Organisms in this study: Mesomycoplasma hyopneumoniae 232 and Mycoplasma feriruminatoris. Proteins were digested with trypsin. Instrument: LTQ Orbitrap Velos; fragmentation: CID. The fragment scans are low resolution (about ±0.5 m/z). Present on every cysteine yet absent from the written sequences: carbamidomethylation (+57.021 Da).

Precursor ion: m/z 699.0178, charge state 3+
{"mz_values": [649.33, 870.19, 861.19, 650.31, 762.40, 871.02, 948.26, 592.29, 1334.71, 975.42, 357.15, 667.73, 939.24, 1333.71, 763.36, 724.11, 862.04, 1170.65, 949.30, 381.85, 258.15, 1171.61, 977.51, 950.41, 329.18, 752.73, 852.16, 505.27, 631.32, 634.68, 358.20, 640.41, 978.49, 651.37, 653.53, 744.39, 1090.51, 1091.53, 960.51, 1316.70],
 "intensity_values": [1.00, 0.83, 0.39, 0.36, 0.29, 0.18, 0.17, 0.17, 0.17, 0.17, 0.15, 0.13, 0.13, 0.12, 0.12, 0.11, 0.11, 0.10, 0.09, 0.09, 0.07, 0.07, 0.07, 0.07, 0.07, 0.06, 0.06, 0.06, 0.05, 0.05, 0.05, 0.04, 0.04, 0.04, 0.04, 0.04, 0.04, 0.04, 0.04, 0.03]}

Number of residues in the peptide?
Residue count: 20.

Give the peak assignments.
505.27: y4 | 592.29: y5 +S | 649.33: y6 +G | 762.40: y7 +I | 381.85: y7^2 | 870.19: y16^2 | 948.26: y18^2 +GV | 258.15: b3 +SIG | 357.15: b4 +V | 640.41: b6 +PW | 1170.65: b12 | 1333.71: b13 +Y | 667.73: b13^2 | 724.11: b14^2 +I | 975.42: b19^2 | 631.32: y6-H2O | 744.39: y7-H2O | 939.24: y18-H2O^2 | 329.18: a4 | 650.31: y6 iso1 | 763.36: y7 iso1 | 1171.61: b12 iso1

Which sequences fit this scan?
SIGVPWSTGLDGYIGSEQTK
ID confidence: firm, 99%